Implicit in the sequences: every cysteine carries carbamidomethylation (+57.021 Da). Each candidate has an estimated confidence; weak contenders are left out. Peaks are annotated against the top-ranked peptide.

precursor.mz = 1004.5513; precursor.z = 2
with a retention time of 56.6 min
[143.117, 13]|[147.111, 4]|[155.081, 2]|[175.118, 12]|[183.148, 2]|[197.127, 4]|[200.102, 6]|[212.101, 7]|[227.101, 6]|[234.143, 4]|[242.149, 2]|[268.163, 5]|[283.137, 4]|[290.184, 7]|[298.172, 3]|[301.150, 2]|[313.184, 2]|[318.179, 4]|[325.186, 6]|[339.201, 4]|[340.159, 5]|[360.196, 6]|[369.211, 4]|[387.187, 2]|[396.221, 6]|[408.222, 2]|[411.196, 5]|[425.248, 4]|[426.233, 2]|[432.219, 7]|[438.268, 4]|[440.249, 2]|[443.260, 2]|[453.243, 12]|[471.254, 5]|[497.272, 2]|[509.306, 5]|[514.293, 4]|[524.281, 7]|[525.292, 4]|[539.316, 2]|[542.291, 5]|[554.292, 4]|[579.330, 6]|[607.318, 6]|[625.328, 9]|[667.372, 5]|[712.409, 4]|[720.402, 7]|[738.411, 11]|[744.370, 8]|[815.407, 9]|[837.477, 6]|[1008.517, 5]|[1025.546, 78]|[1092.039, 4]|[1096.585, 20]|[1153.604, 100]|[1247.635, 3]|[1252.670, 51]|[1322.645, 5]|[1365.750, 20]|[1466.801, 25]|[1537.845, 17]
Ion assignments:
  175.118 y1 +R
  360.196 y4 +GGA
  744.370 y8
  815.407 y9 +A
  1025.546 y11 +PI
  1096.585 y12 +A
  1153.604 y13 +G
  1252.670 y14 +V
  1365.750 y15 +L
  1466.801 y16 +T
  1537.845 y17 +A
  301.150 b4
  471.254 b6 +GL
  542.291 b7 +A
  1008.517 y11-NH3
  212.101 b3-H2O
  283.137 b4-H2O
  340.159 b5-H2O
  453.243 b6-H2O
  524.281 b7-H2O
  625.328 b8-H2O
  738.411 b9-H2O
  837.477 b10-H2O
  443.260 a6
  514.293 a7
  200.102 internal-AQ
  242.149 internal-AGL
  313.184 internal-AAGL
  325.186 internal-VGAP
  339.201 internal-GAPI
Best candidate: GTAAGLATLVGAPIAGAQQGGAR
Confidence: confident
Runners-up: none close
Monoisotopic mass: 2007.0861 Da
Mass error: +1.0 ppm
Share of listed intensity explained: 75%
Cleavages seen: 12 of 22
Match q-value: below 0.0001
Taxon: Phaeodactylum tricornutum
Neutral mass: 2007.088 Da

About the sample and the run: Sample: Phaeodactylum tricornutum. Experimental condition: material: cells. The protease here was trypsin. The instrument was Q Exactive Plus.